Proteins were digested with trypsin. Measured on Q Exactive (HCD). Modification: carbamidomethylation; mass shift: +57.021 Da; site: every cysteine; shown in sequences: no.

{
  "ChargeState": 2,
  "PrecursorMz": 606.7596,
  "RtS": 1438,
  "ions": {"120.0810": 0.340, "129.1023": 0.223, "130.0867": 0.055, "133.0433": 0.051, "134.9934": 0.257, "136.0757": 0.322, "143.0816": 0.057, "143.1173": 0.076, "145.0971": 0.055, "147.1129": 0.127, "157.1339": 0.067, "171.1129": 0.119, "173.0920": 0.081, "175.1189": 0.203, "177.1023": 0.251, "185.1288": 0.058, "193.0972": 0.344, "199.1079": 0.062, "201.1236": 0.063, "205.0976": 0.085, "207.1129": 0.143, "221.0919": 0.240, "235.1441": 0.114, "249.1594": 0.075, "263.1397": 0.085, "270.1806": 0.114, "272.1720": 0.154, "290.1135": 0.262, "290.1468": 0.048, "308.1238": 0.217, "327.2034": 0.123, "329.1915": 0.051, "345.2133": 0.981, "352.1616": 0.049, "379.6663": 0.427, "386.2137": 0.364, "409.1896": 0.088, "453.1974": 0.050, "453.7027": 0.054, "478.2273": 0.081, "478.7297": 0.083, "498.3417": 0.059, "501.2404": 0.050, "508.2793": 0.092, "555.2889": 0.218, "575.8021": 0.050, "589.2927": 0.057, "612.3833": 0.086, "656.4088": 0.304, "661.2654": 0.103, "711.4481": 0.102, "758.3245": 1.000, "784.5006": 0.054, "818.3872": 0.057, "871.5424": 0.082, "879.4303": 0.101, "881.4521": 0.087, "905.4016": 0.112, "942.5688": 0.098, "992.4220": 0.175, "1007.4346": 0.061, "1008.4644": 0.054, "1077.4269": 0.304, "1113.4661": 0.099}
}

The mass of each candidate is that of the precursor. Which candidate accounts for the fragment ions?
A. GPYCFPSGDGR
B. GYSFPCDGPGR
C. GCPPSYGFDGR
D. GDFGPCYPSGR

B, sequence GYSFPCDGPGR.

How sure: 99%
Peaks accounted for: [(120.0810, "immonium F"), (133.0433, "immonium C(cam)"), (136.0757, "immonium Y"), (175.1189, "y1"), (193.0972, "a2"), (221.0919, "b2"), (290.1135, "b3-H2O"), (308.1238, "b3"), (329.1915, "y3"), (379.6663, "y7++"), (386.2137, "y4"), (453.1974, "y8++"), (453.7027, "y8++ isotope"), (501.2404, "y5"), (661.2654, "y6"), (758.3245, "y7"), (905.4016, "y8"), (992.4220, "y9")]